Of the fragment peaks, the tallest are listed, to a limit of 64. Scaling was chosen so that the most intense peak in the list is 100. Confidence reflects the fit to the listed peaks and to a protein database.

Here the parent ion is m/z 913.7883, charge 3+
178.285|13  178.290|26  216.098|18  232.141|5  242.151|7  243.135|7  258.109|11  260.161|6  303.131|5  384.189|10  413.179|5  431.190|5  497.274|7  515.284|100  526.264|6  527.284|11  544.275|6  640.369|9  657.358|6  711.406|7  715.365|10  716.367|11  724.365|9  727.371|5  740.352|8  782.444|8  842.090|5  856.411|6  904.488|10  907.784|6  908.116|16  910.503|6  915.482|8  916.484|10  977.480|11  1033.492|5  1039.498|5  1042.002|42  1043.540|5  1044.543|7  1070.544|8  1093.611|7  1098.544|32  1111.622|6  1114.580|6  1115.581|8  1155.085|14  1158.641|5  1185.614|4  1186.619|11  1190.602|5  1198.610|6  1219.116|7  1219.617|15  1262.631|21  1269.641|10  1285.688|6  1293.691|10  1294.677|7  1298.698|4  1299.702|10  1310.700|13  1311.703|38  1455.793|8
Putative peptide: SQSGALIENEEQALAQTLEMVQHGR 99%
Mods: none; Mass error: +5.0 ppm; Intensity explained: 38%; From protein: 5-oxoprolinase subunit A (pxpA, P75746)
Fragment matches: 216.098: b2; 232.141: y2; 242.151: int GAL; 303.131: b3; 413.179: b5-H2O; 431.190: b5; 526.264: b6-H2O; 544.275: b6; 657.358: b7; 727.371: y6; 842.090: y23+++; 856.411: y7; 907.784: precursor-H2O+++; 908.116: precursor-NH3+++; 977.480: y17++; 1033.492: y18-NH3++; 1042.002: y18++; 1070.544: y9; 1098.544: y19++; 1155.085: y20++; 1190.602: y21++; 1198.610: y10; 1219.116: y22++; 1219.617: y22++ iso1; 1262.631: y23++; 1269.641: y11

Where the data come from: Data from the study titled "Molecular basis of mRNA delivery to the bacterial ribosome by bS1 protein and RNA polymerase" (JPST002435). organism=Escherichia coli. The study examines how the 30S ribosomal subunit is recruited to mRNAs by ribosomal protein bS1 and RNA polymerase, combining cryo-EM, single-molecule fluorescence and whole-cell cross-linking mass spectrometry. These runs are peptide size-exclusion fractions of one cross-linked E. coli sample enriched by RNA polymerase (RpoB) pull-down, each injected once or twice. Conditions of this sample: fraction: peptide SEC fraction 8. Proteins were digested with trypsin. Which instrument and fragmentation? Orbitrap Fusion Lumos and HCD.